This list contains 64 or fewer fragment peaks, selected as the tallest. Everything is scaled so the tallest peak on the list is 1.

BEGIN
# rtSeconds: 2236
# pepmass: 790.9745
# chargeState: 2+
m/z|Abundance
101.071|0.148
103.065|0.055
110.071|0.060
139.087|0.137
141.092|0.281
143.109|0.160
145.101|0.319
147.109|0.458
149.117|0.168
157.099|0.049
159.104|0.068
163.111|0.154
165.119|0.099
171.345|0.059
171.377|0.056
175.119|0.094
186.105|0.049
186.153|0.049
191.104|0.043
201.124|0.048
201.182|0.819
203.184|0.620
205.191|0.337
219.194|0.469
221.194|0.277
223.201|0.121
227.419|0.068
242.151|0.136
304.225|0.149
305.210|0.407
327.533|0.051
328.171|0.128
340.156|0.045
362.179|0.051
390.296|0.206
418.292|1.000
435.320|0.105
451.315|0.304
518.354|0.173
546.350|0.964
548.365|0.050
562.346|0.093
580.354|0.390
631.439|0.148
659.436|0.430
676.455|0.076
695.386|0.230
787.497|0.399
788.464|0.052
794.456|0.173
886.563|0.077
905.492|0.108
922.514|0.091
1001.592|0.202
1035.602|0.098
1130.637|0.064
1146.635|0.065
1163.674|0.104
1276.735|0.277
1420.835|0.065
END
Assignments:
- 451.315: y1
- 580.354: y2
- 695.386: y3
- 794.456: y4
- 922.514: y5
- 1035.602: y6
- 1163.674: y7
- 418.292: b1
- 546.350: b2
- 659.436: b3
- 787.497: b4
- 886.563: b5
- 1001.592: b6
- 1130.637: b7
- 562.346: y2-H2O
- 905.492: y5-NH3
- 1146.635: y7-NH3
- 390.296: a1
- 518.354: a2
- 631.439: a3
- 242.151: int. QI
- 101.071: Imm-Q
- 305.210: tag ion
Candidates, best first: {"(itraq8)-LQIQVDEK(itraq8)": 0.99}
PTMs: an iTRAQ 8-plex tag on the N-terminus and an iTRAQ 8-plex tag on K8 | Molecular formula: C56[13C]14H121N17[15N]2O21 | Calculated monoisotopic mass: 1579.9395 Da | Precursor error: -3.2 ppm | Share of listed intensity explained: 49% | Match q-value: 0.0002 | Neutral mass: 1579.934 Da

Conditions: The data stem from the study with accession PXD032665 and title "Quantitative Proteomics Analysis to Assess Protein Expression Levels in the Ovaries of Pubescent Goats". The sample was obtained from Capra hircus. The sample: strain: Anhui white goat; material: ovary; itraq mix: prepubertal and pubertal ovaries. Peptides were generated by digestion with trypsin. Which instrument? Q Exactive HF.